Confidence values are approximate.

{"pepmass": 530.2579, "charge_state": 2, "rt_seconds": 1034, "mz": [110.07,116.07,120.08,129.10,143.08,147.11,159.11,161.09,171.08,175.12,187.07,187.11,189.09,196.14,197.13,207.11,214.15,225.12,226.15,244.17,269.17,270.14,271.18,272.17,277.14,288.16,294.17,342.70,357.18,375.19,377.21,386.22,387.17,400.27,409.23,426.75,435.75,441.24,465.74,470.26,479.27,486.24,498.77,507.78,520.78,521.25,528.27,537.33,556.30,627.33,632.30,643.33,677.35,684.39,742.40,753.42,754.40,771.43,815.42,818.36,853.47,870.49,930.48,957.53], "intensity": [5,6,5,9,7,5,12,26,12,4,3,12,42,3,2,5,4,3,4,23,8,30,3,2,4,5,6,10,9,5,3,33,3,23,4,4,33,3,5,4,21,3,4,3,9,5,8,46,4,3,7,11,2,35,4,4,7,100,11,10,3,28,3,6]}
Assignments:
y1 175.12
y6 632.30
y8 818.36
y4-H2O 486.24
b2-NH3 225.12
a2 214.15
a3 271.18
prec-H2O++ 521.25
Suggested sequence: QIGEGAEEAR, probability 90%
Mods: none
Intensity explained: 5%
Cleavages seen: 3 of 9
Source protein: Phosphatase (A0A0F7SPR5)
Protein positions: 109-118
Measured neutral mass: 1058.501 Da

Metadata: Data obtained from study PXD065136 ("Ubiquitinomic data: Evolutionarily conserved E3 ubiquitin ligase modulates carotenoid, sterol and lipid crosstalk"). Sample organism: Phaffia rhodozyma. Experimental condition: strain: CBS 6938; genotype: wild type; material: cells; time: 12 h culture; extract: K-ε-GG ubiquitin remnant peptide enrichment. The protein sample was treated with trypsin for digestion. Spectra were recorded on Q Exactive HF-X using HCD fragmentation.